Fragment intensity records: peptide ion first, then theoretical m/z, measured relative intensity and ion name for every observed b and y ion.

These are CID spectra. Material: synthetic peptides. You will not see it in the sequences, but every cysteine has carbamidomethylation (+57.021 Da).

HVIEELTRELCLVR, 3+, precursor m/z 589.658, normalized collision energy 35
237.135 9 b2
547.302 2 y4
554.293 1 b9 2+
580.334 8 y9 2+
608.304 1 b5
644.856 7 y10 2+
660.386 1 y5
690.851 2 b11 2+
709.377 11 y11 2+
747.393 1 b12 2+
765.919 100 y12 2+
815.453 31 y13 2+

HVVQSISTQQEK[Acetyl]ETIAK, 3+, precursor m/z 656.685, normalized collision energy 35
216.644 1 y4 2+
218.150 33 y2
232.634 4 b4 2+
237.135 9 b2
276.150 16 b5 2+
281.166 4 y5 2+
331.234 31 y3
332.692 21 b6 2+
336.203 16 b3
366.219 5 y6 2+
376.208 12 b7 2+
426.732 13 b8 2+
430.740 22 y7 2+
432.282 59 y4
464.262 22 b4
490.762 25 b9 2+
494.769 34 y8 2+
551.294 39 b5
554.791 56 b10 2+
558.798 53 y9 2+
561.324 61 y5
609.322 72 y10 2+
619.312 44 b11 2+
664.378 85 b6
704.365 44 b12 2+
709.380 6 y12 2+
731.430 58 y6
751.410 55 b7
752.896 22 y13 2+
768.886 40 b13 2+
816.926 80 y14 2+
819.410 48 b14 2+
852.457 32 b8
860.472 74 y7
866.460 83 y15 2+
875.952 73 b15 2+
911.471 100 b16 2+
915.994 23 y16 2+
980.516 31 b9
988.531 88 y8
1108.575 7 b10
1116.589 20 y9
1217.637 6 y10
1237.617 5 b11
1304.669 17 y11

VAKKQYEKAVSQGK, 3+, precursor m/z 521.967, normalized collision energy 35
171.113 5 b2
204.134 7 y2
299.208 4 b3
332.193 4 y3
359.216 21 y7 2+
419.225 32 y4
423.738 9 y8 2+
427.303 5 b4
488.285 75 b8 2+
505.269 7 y9 2+
555.361 5 b5
569.299 33 y10 2+
573.338 33 b10 2+
589.330 100 y6
616.854 11 b11 2+
633.346 74 y11 2+
680.883 19 b12 2+
697.394 91 y12 2+
709.394 42 b13 2+
717.425 30 y7
718.425 63 b6
732.912 86 y13 2+
846.468 5 y8
847.467 21 b7
975.562 4 b8
1009.531 4 y9
1046.599 2 b9
1137.590 4 y10

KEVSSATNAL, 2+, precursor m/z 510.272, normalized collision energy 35
203.139 16 y2
258.145 3 b2
317.182 9 y3
357.213 30 b3
409.206 9 b8 2+
418.230 19 y4
444.245 100 b4
489.267 11 y5
531.277 11 b5
576.299 10 y6
602.314 24 b6
663.331 20 y7
703.362 16 b7
762.399 5 y8
817.405 33 b8
888.442 31 b9